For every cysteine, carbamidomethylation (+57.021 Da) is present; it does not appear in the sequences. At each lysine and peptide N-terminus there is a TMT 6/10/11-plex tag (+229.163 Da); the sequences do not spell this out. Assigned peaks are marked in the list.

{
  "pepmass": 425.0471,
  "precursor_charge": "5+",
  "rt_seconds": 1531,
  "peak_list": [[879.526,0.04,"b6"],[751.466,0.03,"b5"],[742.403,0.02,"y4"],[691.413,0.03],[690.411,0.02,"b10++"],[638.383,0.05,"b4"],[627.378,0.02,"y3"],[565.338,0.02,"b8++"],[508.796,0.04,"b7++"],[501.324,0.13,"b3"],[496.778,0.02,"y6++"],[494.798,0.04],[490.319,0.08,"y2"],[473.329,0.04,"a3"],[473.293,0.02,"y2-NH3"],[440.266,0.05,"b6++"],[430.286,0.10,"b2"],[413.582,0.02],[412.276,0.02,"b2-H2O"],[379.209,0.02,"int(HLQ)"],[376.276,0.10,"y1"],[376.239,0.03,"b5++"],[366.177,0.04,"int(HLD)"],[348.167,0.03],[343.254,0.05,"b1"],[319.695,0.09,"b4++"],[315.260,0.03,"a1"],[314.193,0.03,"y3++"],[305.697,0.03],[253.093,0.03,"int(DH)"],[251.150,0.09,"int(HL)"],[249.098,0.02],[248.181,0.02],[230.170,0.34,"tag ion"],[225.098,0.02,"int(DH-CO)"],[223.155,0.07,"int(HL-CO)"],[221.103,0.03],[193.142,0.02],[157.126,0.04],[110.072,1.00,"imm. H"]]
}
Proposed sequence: ISAHLQHLHLDHNK
Estimated confidence: 99%
PTMs: only the fixed ones | Formula: C89[13C]8H155N27[15N]2O24 | Mass error: -0.8 ppm | Matched intensity: 91% | Cleavages seen: 12 of 13 | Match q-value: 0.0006 | Species: Homo sapiens

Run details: The sample is from Homo sapiens. Conditions of this sample: run type: fraction series; material: corneal stroma tissue (surgical lenticule); clinical group: myopia; tmt channels: low myopia (3 pools) and high myopia (3 pools); fraction: fraction 14. Protease for the digest: trypsin. Mass spectrometer: Q Exactive. Fragmentation method: HCD.